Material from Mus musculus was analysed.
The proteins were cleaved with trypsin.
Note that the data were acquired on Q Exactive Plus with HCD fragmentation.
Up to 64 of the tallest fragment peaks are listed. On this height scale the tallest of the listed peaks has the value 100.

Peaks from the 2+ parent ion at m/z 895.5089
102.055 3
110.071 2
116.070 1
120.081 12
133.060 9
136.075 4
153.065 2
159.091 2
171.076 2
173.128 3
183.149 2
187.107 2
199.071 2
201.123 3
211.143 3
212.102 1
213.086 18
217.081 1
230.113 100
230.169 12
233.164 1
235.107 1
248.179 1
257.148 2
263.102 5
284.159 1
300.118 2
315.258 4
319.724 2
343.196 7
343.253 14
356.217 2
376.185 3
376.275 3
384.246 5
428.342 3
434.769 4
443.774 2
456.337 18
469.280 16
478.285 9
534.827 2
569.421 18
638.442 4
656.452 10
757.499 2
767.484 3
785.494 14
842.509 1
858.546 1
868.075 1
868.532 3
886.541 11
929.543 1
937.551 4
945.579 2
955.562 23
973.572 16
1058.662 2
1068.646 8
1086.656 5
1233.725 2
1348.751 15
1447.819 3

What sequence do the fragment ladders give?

Precursor at m/z 895.5089 and 2+, hence neutral mass 1789.003 Da.

Stepping through the y ions from the C-terminus, beginning from water plus a proton (19.018):
y1 133.060: +114.042 = N
y2 230.113: +97.053 = P
y3 343.196: +113.083 = L/I
From the last y ion to the intact peptide (MH+): 1446.81 = a gap, not read here

Here is the b series, read from the N-terminus and starting from a proton (1.007):
b1 343.253: +342.246 = L/I with the terminal +229.16
b2 456.337: +113.084 = L/I
b3 569.421: +113.084 = L/I
b4 656.452: +87.031 = S
b5 785.494: +129.042 = E
b6 886.541: +101.047 = T
b7 973.572: +87.031 = S
b8 1086.656: +113.084 = L/I
b9 1233.725: +147.069 = F
b10 1348.751: +115.026 = D
b11 1447.819: +99.068 = V
Difference between MH+ less water and the last b ion: 324.18 = a gap, not read here

The match is [+229.1629]-LILSETSIFDVLPN (calculated mass 1789.008 Da). Caveat: nothing in these steps tells L from I.

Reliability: confident
Fragment assignments:
102.055 → immonium E
120.081 → immonium F
133.060 → y1
173.128 → int LS-CO
183.149 → int LP-CO
199.071 → int SE-H2O
201.123 → int LS
211.143 → int LP
212.102 → y2-H2O
213.086 → y2-NH3
217.081 → int SE
230.113 → y2
230.169 → cleaved tag
235.107 → int FD-CO
263.102 → int FD
315.258 → a1
343.196 → y3
343.253 → b1
376.185 → int IFD
428.342 → a2
456.337 → b2
569.421 → b3
638.442 → b4-H2O
656.452 → b4
757.499 → a5
767.484 → b5-H2O
785.494 → b5
858.546 → a6
868.532 → b6-H2O
886.541 → b6
945.579 → a7
955.562 → b7-H2O
973.572 → b7
1058.662 → a8
1068.646 → b8-H2O
1086.656 → b8
1233.725 → b9
1348.751 → b10
1447.819 → b11